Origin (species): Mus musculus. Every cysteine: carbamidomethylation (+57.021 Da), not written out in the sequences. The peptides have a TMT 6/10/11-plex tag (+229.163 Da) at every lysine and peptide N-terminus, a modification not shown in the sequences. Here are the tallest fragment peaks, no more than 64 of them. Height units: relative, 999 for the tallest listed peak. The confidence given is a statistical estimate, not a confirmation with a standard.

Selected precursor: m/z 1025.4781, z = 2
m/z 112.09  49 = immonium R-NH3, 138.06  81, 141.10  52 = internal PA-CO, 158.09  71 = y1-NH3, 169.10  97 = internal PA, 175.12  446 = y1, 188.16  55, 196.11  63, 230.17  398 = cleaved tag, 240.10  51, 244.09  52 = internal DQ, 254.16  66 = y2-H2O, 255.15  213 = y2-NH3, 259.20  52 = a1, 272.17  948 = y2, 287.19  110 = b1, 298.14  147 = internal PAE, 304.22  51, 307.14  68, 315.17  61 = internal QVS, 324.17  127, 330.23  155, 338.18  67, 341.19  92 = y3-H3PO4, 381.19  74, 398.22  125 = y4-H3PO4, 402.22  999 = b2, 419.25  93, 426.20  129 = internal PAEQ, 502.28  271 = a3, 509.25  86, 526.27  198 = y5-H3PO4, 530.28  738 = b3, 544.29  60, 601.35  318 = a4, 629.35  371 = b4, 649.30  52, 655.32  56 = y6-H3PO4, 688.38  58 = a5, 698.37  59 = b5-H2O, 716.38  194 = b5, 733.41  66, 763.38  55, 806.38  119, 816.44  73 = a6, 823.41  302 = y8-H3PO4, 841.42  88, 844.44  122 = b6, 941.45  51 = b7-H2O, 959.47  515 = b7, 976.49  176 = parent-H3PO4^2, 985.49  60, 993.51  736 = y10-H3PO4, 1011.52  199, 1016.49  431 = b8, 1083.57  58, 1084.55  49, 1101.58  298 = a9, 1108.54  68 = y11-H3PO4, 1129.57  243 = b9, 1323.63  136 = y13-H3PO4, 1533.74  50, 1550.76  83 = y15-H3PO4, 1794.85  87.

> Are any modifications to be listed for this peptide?
Reportable modification: yes; deamidation on N7 and phosphorylation on S15.

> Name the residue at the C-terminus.
Arginine, R.

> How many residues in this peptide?
Length: 17 residues.

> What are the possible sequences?
GDQVSQN[+0.9840]GLPAEQGS[+79.9663]PR (99%)

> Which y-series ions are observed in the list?
y1 and y2.

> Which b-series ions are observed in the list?
b1, b2, b3, b4, b5, b6, b7, b8 and b9.

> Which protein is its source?
Spectrin beta chain, non-erythrocytic 1 (Sptbn1, Q62261), residues 2123 to 2139.

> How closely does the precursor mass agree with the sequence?
Error in ppm: +2.4 (calculated m/z 1025.4756).